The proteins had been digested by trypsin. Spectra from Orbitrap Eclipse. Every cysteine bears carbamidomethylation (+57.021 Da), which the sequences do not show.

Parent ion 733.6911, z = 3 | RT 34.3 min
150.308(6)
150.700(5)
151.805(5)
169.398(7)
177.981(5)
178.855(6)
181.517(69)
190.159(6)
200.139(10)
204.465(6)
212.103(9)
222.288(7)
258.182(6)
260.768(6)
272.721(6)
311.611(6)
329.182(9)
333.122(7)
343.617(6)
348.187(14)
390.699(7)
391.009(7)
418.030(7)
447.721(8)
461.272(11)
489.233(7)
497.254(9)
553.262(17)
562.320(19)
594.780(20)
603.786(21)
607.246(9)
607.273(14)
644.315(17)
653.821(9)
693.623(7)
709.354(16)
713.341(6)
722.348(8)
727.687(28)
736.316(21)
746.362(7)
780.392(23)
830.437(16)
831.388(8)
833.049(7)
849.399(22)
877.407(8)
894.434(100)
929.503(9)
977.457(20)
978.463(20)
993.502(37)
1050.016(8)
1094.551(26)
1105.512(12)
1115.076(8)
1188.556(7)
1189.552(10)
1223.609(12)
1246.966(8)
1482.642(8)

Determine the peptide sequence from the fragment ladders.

The uncharged mass of the precursor at m/z 733.6911 (3+) is 2198.051 Da.

From a start of water plus a proton (19.018), the y ions read from the C-terminal end:
y? 348.187: +329.169 = a gap that this step does not resolve
y? 461.272: +113.085 = L/I
y? 562.320: +101.048 = T
y? 709.354: +147.034 = M(+15.99)
y? 780.392: +71.038 = A
y? 894.434: +114.042 = N
y? 993.502: +99.068 = V
y? 1094.551: +101.049 = T
Taking the last y ion from MH+ leaves 1104.51 = a gap that this step does not resolve

b ladder (N-terminus first), start = proton (1.007):
b2 200.139: +199.132 = a gap that may be A + K (this step gives no order)
b3 329.182: +129.043 = E
b5 607.273: +278.091 = a gap that may be D + Y, or F + M, or M + M(+15.99) (this step gives no order)
b6 736.316: +129.043 = E
b7 849.399: +113.083 = L/I
b8 977.457: +128.058 = Q
b9 1105.512: +128.055 = Q

Result: {199.132}E{278.091}ELQQTVNAM[Oxidation]TL{329.169}, incomplete where a mass is shown. Read L as L or I.

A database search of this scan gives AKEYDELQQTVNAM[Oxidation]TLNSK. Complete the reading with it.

The gap of 199.132 is AK, calculated 199.132.
The gap of 278.091 is YD, calculated 278.090.
The gap of 329.169 is NSK, calculated 329.170.
Its calculated mass is 2198.053 Da, and the precursor gives 2198.051.

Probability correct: 0.99
Peak assignments: 348.187 [y(3)] | 461.272 [y(4)] | 562.320 [y(5)] | 709.354 [y(6)] | 780.392 [y(7)] | 390.699 [y(7)^2] | 894.434 [y(8)] | 447.721 [y(8)^2] | 993.502 [y(9)] | 497.254 [y(9)^2] | 1094.551 [y(10)] | 200.139 [b(2)] | 329.182 [b(3)] | 607.273 [b(5)] | 736.316 [b(6)] | 849.399 [b(7)] | 977.457 [b(8)] | 489.233 [b(8)^2] | 1105.512 [b(9)] | 553.262 [b(9)^2] | 603.786 [b(10)^2] | 830.437 [y(8)-CH4SO] | 877.407 [y(8)-NH3] | 929.503 [y(9)-CH4SO] | 831.388 [b(7)-H2O] | 1188.556 [b(10)-H2O] | 594.780 [b(10)-H2O^2] | 644.315 [b(11)-H2O^2] | 727.687 [parent-H2O^3] | 333.122 [int. NAM[Oxidation]] | 978.463 [b(8) iso1] | 1189.552 [b(10)-H2O iso1]